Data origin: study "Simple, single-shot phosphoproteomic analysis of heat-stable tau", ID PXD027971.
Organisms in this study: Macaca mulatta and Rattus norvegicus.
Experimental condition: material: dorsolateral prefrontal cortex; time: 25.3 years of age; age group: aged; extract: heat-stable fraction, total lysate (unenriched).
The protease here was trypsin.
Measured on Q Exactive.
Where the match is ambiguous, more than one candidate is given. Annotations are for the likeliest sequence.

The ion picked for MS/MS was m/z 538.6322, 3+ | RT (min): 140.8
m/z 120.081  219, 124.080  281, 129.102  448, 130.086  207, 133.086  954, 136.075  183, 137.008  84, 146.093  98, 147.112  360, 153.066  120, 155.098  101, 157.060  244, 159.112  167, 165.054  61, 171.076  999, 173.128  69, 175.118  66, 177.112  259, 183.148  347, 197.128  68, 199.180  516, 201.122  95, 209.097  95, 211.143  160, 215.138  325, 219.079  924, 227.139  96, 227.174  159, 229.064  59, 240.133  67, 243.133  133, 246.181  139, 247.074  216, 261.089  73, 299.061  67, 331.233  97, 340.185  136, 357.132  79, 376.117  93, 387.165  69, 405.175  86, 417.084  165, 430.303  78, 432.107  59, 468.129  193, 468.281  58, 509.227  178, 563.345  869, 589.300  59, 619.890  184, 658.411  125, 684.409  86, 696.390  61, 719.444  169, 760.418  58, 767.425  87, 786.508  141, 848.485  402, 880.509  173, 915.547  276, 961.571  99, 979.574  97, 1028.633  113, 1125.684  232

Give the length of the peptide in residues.
14 residues in total.

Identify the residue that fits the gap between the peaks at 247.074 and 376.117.
The two peaks differ by 129.043; this matches glutamate (E), residue mass 129.043.

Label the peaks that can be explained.
y1 = 147.112 | y2 = 246.181 | y4 = 430.303 | y6 = 658.411 | y7 = 786.508 | y8 = 915.547 | y9 = 1028.633 | y10 = 1125.684 | y10^2 = 563.345 | y11^2 = 619.890 | y12^2 = 684.409 | b2 = 247.074 | b3 = 376.117 | y1-H2O = 129.102 | y1-NH3 = 130.086 | b2-H2O = 229.064 | a2 = 219.079 | ELP internal = 340.185 | PIEK internal = 468.281 | PIEKEV internal = 696.390

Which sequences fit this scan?
DMELPIEKEVALVK, probability 99%

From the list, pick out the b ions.
b2 and b3.

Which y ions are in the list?
y1, y2, y4, y6, y7, y8, y9, y10, y11 and y12.

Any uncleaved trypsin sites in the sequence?
1 altogether: after K8.

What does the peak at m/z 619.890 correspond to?
The signal at m/z 619.890 is annotated y11^2: the last 11 residues (LPIEKEVALVK), charge 2+.